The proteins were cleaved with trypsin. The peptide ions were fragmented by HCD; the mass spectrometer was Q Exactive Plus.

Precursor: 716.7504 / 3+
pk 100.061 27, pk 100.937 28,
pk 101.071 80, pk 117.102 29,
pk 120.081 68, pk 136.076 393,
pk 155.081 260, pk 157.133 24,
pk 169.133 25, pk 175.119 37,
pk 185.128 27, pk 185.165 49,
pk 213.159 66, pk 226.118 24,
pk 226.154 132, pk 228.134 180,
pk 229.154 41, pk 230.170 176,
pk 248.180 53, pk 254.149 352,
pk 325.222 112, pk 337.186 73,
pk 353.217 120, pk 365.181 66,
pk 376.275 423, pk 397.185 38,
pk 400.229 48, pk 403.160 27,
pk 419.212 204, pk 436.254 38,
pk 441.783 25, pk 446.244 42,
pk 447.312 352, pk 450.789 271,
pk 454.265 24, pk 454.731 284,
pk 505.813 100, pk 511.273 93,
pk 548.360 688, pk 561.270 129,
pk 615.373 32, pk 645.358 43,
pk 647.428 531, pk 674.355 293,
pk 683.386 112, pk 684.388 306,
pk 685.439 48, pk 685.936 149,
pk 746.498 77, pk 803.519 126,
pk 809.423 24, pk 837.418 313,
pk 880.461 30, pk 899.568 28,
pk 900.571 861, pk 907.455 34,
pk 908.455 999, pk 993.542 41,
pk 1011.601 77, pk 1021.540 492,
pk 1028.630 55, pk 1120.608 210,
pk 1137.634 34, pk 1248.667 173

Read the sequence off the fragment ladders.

The neutral mass of the precursor (m/z 716.7504, 3+) is 2147.229 Da.

y series, C-terminal residue first, counted from water plus a proton (19.018):
y1 376.275: +357.257 = K(+229.16)
y2 447.312: +71.037 = A
y3 548.360: +101.048 = T
y4 647.428: +99.068 = V
y5 746.498: +99.070 = V
y6 803.519: +57.021 = G
y7 900.571: +97.052 = P
y8 1028.630: +128.059 = Q
The last y ion falls 1119.61 short of MH+, which corresponds to a gap of unknown composition

The b ions, taken from the N-terminus, build up from a proton (1.007):
b2 446.244: +445.237 = a gap (could be D + T, or E + S, after taking off the terminal +229.16, in either order)
b3 561.270: +115.026 = D
b4 674.355: +113.085 = L/I
b5 837.418: +163.063 = Y
b6 908.455: +71.037 = A
b7 1021.540: +113.085 = L/I
b8 1120.608: +99.068 = V
b9 1248.667: +128.059 = Q

Sequence with mass gaps: {445.237}DLYALVQPGVVTAK[TMT6plex]. Any L could be I.

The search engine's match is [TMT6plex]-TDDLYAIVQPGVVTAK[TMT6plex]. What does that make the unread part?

[TMT6plex]-TD weighs 445.238, for the gap of 445.237.
The peptide's calculated mass is 2147.224 Da.

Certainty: secure
Ion assignments:
101.07: immonium Q
136.08: immonium Y
155.08: int(PG)
157.13: int(AI-CO)
185.13: int(AI)
185.17: int(IV-CO)
213.16: int(IV)
226.12: int(QP)
228.13: int(VQ)
230.17: tag ion
254.15: int(PGV)
353.22: int(PGVV)
376.28: y1
441.78: y7-H2O²⁺
446.24: b2
447.31: y2
450.79: y7²⁺
454.27: int(PGVVT)
505.81: y8-H2O²⁺
548.36: y3
561.27: b3
647.43: y4
674.36: b4
746.50: y5
803.52: y6
809.42: a5
837.42: b5
880.46: a6
900.57: y7
908.46: b6
993.54: a7
1011.60: y8-NH3
1021.54: b7
1028.63: y8
1120.61: b8
1248.67: b9